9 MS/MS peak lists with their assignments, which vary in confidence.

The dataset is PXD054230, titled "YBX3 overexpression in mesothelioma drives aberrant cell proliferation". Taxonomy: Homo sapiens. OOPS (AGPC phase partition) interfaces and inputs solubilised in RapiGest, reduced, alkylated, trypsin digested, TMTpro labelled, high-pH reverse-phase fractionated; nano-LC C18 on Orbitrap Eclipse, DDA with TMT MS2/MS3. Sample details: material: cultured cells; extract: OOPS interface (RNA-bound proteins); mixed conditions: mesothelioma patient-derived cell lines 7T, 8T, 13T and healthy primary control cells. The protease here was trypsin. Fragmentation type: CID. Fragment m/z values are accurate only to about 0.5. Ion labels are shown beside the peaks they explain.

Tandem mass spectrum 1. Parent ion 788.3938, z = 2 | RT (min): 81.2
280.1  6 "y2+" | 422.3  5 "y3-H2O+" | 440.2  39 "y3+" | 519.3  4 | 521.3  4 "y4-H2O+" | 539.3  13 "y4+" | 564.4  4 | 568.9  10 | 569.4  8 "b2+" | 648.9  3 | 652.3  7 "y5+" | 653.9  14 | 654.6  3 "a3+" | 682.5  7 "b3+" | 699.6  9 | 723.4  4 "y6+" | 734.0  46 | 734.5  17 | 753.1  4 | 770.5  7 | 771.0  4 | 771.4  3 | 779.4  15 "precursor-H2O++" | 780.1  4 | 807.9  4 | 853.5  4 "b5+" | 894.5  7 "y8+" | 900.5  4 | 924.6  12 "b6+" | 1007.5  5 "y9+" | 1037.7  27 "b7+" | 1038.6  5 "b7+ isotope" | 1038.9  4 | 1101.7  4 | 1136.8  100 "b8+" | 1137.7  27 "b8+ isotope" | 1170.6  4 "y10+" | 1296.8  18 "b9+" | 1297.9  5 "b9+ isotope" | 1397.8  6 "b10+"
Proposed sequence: (tmtpro)-TYLGNALVC(cam)TC(cam)
Posterior probability: 0.99

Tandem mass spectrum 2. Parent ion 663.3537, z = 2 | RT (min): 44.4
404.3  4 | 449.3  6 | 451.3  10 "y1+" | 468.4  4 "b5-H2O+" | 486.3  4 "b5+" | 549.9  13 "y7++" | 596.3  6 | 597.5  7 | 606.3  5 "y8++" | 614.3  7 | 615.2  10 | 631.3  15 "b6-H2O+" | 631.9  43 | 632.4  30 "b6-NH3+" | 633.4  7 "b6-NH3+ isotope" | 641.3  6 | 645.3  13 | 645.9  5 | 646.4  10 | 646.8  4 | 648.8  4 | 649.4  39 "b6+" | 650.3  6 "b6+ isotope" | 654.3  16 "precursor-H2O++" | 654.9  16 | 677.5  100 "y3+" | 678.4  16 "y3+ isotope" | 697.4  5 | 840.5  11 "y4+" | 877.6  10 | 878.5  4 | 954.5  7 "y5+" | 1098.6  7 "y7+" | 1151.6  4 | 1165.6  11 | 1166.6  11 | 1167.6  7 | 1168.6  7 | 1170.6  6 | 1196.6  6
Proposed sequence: NIGSNYPEK(tmtpro)
Posterior probability: 0.99

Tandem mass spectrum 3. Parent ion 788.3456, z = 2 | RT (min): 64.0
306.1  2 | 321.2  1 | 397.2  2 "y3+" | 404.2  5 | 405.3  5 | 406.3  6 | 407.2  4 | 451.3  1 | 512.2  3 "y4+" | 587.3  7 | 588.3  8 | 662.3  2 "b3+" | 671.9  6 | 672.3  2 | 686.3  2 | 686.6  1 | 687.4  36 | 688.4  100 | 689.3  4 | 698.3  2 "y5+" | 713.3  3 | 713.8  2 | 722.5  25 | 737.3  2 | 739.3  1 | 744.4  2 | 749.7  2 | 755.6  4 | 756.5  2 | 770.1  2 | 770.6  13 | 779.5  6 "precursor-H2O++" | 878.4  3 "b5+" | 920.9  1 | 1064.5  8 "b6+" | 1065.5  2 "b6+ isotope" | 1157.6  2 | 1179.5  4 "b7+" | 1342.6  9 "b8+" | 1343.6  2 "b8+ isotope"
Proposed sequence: (tmtpro)-NDQDTWDYTN
Posterior probability: 0.90

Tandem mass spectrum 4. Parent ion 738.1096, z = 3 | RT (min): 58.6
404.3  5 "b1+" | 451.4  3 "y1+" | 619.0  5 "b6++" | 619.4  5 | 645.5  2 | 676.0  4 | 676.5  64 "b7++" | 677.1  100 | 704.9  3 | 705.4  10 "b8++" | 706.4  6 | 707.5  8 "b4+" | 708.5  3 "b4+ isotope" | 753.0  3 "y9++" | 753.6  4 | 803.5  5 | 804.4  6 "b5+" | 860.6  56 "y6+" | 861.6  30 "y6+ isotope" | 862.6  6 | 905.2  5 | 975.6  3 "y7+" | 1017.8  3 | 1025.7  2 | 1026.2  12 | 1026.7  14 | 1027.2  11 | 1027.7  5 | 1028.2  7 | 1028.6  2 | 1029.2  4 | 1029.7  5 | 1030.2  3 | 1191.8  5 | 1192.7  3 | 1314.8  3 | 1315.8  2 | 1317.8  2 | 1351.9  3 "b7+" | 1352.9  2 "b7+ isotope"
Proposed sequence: (tmtpro)-VTTTPK(tmtpro)N(deam)GPGPTK(tmtpro) with an M+1 precursor
Posterior probability: 0.90

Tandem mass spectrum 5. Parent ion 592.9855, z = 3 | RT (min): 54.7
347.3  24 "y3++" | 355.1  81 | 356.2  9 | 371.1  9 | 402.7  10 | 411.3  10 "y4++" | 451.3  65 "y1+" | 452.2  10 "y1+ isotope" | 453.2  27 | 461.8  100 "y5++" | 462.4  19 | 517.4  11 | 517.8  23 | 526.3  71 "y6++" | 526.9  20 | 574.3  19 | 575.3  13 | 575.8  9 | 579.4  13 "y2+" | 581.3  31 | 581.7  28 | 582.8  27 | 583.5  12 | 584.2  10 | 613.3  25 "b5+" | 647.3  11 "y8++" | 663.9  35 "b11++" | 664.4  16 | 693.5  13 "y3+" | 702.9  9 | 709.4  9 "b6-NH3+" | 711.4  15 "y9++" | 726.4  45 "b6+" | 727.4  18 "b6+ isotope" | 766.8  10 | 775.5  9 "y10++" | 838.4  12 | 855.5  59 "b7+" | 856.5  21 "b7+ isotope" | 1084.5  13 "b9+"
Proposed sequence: NLQQELETQNQK(tmtpro)
Posterior probability: 0.99

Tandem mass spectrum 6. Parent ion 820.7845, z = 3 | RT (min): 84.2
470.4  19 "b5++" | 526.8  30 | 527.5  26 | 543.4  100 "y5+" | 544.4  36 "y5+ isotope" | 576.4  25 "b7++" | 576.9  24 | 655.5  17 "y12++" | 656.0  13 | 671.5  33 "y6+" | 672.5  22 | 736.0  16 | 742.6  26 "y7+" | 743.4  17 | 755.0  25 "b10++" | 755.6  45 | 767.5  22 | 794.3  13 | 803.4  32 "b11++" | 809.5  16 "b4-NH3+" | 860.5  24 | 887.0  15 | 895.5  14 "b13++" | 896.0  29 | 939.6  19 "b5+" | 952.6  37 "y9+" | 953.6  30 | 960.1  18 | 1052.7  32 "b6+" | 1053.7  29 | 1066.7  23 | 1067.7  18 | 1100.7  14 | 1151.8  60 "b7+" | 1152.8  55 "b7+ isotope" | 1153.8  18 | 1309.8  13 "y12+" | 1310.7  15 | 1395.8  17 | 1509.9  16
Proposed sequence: (tmtpro)-TYQELLVNQN(deam)PIAQPLASR
Posterior probability: 0.55
Next best: (tmtpro)-TYQELLVN(deam)QNPIAQPLASR (0.25); (tmtpro)-TYQELLVNQ(deam)NPIAQPLASR (0.05)

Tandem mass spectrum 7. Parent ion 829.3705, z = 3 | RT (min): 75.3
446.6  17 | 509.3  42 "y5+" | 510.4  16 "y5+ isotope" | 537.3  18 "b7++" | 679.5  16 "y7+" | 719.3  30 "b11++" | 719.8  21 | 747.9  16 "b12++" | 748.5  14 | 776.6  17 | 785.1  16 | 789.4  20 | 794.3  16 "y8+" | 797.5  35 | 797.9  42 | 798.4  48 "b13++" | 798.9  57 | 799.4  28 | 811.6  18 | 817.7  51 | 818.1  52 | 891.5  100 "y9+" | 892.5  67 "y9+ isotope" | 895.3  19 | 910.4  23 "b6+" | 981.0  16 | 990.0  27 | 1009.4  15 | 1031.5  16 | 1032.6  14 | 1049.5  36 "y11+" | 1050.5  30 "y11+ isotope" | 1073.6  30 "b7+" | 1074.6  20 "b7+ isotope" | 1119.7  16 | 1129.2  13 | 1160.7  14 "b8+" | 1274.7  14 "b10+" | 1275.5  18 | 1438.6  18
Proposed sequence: (tmtpro)-MGMGNN(deam)YSGGYGTPDGLGGYGR
Posterior probability: 0.45
Next best: (tmtpro)-MGMGN(deam)NYSGGYGTPDGLGGYGR (0.40)

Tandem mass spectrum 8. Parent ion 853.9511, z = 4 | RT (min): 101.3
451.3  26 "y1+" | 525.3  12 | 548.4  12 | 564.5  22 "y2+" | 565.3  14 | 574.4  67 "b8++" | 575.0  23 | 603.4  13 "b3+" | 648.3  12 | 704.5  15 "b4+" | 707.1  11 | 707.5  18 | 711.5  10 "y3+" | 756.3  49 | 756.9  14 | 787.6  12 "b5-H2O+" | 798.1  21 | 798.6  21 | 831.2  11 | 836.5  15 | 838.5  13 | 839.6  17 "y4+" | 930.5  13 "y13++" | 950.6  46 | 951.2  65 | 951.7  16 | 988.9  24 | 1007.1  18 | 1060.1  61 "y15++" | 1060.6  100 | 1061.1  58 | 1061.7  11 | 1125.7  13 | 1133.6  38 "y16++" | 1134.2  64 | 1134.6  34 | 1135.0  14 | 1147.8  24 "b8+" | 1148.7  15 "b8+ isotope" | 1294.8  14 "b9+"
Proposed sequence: (tmtpro)-GQLTTDQVFPYPSVLNEEQTQFLK(tmtpro) with a sodium ion in place of a proton (+21.982 Da) (unlocalised)
Posterior probability: 0.40

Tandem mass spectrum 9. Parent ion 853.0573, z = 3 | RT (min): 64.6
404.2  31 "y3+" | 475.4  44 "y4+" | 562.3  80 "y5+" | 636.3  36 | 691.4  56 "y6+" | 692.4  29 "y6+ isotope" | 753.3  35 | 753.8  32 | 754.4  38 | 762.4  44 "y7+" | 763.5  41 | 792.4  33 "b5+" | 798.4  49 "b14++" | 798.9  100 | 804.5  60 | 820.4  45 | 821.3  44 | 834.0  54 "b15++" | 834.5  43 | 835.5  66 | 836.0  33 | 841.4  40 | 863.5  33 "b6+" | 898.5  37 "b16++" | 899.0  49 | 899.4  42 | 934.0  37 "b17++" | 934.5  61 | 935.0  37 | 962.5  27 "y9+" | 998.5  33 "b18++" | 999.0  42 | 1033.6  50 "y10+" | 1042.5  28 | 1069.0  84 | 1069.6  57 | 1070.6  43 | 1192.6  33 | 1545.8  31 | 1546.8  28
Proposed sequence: (tmtpro)-SEAAEAGN(deam)GAETMAAEAESAQTR
Posterior probability: 0.80